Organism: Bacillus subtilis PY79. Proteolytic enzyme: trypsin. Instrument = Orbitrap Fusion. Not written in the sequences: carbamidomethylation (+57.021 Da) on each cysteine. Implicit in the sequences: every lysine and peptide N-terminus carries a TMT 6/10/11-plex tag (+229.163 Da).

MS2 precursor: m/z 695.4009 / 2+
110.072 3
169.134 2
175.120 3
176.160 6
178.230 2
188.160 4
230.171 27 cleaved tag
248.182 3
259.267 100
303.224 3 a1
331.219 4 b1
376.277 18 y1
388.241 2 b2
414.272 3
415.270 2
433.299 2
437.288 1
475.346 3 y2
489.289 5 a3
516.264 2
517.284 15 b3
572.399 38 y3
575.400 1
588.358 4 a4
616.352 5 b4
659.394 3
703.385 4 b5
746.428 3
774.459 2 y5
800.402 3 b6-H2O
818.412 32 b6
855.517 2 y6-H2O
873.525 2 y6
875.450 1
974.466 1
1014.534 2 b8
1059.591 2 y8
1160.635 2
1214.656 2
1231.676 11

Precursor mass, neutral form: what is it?
Neutral mass = 2 × (m/z − 1.00728) = 1388.787 Da.

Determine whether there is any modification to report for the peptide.
No, none.

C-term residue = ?
K, lysine.

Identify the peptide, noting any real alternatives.
#1 TGEVSDPVK	0.99

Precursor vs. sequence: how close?
m/z calculated: 695.4031. Resulting error: -3.2 ppm.

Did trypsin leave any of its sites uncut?
No.

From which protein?
Foldase protein PrsA (prsA, P24327), residues 204 to 212.

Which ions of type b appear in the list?
b1, b2, b3, b4, b5, b6 and b8.